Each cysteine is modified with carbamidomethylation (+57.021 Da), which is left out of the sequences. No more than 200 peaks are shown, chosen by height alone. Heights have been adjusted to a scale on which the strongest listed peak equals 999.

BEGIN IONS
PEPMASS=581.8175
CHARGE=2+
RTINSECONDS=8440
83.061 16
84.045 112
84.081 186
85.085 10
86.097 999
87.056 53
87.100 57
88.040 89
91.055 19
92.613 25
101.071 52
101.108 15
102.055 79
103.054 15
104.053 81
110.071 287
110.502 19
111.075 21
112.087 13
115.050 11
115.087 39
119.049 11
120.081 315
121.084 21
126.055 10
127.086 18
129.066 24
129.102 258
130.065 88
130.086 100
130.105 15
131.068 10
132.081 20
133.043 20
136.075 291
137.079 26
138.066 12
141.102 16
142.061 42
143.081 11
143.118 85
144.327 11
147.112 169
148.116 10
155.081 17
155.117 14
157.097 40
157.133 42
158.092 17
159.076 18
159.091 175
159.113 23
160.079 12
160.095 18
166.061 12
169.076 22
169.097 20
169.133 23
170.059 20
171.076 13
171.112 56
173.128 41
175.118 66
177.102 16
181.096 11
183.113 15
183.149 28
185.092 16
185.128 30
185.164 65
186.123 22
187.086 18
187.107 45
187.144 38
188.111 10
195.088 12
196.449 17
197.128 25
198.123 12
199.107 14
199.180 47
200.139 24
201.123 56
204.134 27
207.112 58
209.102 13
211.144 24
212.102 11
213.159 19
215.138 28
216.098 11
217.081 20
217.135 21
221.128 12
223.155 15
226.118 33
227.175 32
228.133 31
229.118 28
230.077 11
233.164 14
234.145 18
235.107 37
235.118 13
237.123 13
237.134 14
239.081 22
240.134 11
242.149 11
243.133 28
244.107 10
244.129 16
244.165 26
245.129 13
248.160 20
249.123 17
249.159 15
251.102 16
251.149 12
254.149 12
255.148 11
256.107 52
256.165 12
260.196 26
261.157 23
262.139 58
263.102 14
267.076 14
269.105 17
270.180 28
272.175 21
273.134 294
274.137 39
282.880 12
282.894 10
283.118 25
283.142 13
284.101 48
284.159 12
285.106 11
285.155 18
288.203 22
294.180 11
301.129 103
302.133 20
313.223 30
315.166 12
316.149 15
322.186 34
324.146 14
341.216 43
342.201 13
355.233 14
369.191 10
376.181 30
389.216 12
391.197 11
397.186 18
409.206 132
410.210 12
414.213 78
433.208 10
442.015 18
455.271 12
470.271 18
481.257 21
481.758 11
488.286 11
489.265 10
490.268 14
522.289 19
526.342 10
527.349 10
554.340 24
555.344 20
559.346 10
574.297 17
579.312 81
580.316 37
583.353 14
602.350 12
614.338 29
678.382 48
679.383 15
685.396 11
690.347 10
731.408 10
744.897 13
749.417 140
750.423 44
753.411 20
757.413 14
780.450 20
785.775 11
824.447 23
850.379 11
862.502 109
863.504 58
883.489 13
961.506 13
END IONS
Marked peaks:
147.112  y1 +K
262.139  y2 +D
409.206  y3 +F
522.289  y4 +I
579.312  y5 +G
678.382  y6 +V
749.417  y7 +A
862.502  y8 +L
301.129  b2 +NW
414.213  b3 +L
129.102  y1-H2O
130.086  y1-NH3
244.129  y2-H2O
391.197  y3-H2O
731.408  y7-H2O
283.118  b2-H2O
284.101  b2-NH3
397.186  b3-NH3
87.056  a1
273.134  a2
143.118  int AV-CO
157.097  int VG
157.133  int LA-CO
171.112  int AV
185.128  int LA
228.133  int AVG
233.164  int IF-CO
235.107  int FD-CO
261.157  int IF
263.102  int FD
270.180  int VGI
341.216  int LAVG
433.208  int GIFD
470.271  int WLAV
84.081  immonium K-NH3
86.097  immonium L/I
88.040  immonium D
101.108  immonium K
120.081  immonium F
159.091  immonium W
85.085  immonium K-NH3+i
87.100  immonium L/I+i
121.084  immonium F+i
130.105  y1-H2O+i
148.116  y1+i
160.095  immonium W+i
274.137  a2+i
285.106  b2-NH3+i
302.133  b2+i
410.210  y3+i
580.316  y5+i
679.383  y6+i
750.423  y7+i
863.504  y8+i
Peptide call: NWLAVGIFDK [very strong, 99%]
Formula: C56H83N13O14
Precursor mass error: +1.9 ppm
Intensity explained: 54%
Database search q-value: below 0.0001
Neutral mass: 1161.620 Da
Order taken from the database: N1-W2

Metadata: Sample: Sparus aurata. Conditions of this sample: material: skin mucus; treatment: hypoxia. Digestion of the proteins employed trypsin. The spectra were recorded on Q Exactive.